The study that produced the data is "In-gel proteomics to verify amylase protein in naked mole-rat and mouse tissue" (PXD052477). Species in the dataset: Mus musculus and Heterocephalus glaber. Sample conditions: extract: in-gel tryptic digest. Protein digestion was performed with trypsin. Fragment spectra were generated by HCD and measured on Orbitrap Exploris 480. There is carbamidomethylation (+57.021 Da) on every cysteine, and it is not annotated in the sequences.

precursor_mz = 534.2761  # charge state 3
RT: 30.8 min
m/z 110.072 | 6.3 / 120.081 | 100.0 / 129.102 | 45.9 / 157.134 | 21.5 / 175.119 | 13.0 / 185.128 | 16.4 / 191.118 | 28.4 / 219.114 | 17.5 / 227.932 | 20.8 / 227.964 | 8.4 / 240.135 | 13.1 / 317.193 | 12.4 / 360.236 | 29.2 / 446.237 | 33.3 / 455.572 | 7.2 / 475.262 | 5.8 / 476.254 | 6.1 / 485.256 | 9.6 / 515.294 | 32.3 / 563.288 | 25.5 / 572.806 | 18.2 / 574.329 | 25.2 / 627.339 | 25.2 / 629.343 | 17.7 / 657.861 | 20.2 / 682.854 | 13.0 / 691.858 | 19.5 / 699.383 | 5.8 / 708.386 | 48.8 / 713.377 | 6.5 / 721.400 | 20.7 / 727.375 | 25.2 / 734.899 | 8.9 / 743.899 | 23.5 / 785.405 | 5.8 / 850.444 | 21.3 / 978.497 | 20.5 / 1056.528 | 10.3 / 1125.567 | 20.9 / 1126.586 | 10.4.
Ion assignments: 175.119 y1, 317.193 y3, 446.237 y4, 574.329 y5, 721.400 y6, 850.444 y7, 978.497 y8, 1125.567 y9, 563.288 y9++, 627.339 y10++, 691.858 y11++, 727.375 y12++, 485.256 y12+++, 219.114 b2, 476.254 b4, 682.854 y11-H2O++, 191.118 a2, 120.081 imm. F
Candidate: FAEKFQEFKEAAR
Match confidence: high
PTMs: none
Molecular formula: C74H109N19O21
Monoisotopic mass: 1599.8045 Da
Error: +1.2 ppm
Cleavages seen: 11 of 12
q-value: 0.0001
Order not fixed by the main ion series: none